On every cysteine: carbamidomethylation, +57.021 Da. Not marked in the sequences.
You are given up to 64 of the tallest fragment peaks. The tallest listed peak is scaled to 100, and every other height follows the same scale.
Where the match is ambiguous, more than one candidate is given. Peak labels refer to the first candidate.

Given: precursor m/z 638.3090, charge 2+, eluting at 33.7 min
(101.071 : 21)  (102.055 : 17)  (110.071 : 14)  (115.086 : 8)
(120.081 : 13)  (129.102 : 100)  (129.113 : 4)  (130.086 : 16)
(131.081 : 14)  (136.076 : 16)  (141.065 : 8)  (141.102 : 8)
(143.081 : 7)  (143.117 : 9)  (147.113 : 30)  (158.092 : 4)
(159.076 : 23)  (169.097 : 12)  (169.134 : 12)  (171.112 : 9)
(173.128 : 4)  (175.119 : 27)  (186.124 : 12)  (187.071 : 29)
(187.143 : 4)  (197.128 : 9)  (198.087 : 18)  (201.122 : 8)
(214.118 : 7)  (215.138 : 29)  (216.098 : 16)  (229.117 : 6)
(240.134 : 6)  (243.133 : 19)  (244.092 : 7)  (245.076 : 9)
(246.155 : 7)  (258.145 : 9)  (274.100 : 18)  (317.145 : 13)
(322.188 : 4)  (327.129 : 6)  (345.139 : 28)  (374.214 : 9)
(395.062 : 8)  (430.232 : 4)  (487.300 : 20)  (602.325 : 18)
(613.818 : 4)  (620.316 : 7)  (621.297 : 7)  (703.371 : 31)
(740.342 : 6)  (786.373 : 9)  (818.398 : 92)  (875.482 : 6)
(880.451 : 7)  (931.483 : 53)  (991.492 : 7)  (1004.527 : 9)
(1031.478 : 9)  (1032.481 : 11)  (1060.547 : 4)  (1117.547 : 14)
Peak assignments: 818.398 = y7 | 931.483 = y8 | 703.371 = y6 | 215.138 = internal EI-CO | 187.071 = internal GE | 345.139 = b4 | 175.119 = y1 | 159.076 = b2 | 101.071 = imm. Q | 487.300 = y4 | 243.133 = internal EI | 198.087 = b3-H2O | 602.325 = y5 | 102.055 = imm. E | 216.098 = b3 | 1117.547 = y10 | 131.081 = a2 | 317.145 = a4 | 374.214 = y3 | 141.065 = b2-H2O | 201.122 = internal ID-CO | 246.155 = y2 | 229.117 = internal ID | 327.129 = b4-H2O | 158.092 = y1-NH3 | 129.113 = imm. R
Proposed peptides:
  ASGEIDTDIQAR 0.90
Modified residues: none; Error: -5.3 ppm; Share of listed intensity explained: 55%; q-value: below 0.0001; Measured neutral mass: 1274.603 Da

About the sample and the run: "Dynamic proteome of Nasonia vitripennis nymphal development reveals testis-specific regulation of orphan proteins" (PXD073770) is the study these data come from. Sample source (organism): Nasonia vitripennis. The peptides result from digestion with trypsin. Instrument | Q Exactive HF.